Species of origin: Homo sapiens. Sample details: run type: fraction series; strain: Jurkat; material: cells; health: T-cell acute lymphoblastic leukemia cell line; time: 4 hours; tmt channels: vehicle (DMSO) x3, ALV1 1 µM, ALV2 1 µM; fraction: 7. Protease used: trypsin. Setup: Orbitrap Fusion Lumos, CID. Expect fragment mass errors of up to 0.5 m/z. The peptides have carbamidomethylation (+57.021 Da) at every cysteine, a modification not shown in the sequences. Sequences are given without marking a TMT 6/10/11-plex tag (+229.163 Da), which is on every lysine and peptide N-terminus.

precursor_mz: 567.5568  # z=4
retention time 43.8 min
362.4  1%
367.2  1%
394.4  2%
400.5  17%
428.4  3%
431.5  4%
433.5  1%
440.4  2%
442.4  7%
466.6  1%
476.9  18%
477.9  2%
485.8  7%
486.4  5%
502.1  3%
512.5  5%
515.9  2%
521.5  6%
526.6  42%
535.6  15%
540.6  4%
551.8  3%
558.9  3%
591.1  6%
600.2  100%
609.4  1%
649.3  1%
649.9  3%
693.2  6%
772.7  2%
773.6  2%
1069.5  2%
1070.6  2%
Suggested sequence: HLEGGCSVPVAVHTAM[Oxidation]K [very high, 99%]
Modified residues: oxidation on M16
Formula: C92[13C]8H165N25[15N]2O28S2
Precursor error: +0.6 ppm
Intensity explained: 78%
Organism: Homo sapiens
Measured neutral mass: 2266.198 Da
Order not shown by the fragments: L2-E3, G4-C6, P9-K17
Marked peaks:
y9(2+)	600.2
y9(3+)	400.5
y11(2+)	693.2
b1	367.2
b3	609.4
b6(2+)	442.4
b7(2+)	485.8
b8	1069.5
b8(2+)	535.6
b7-H2O(2+)	476.9
b8-H2O(2+)	526.6
b8 13C	1070.6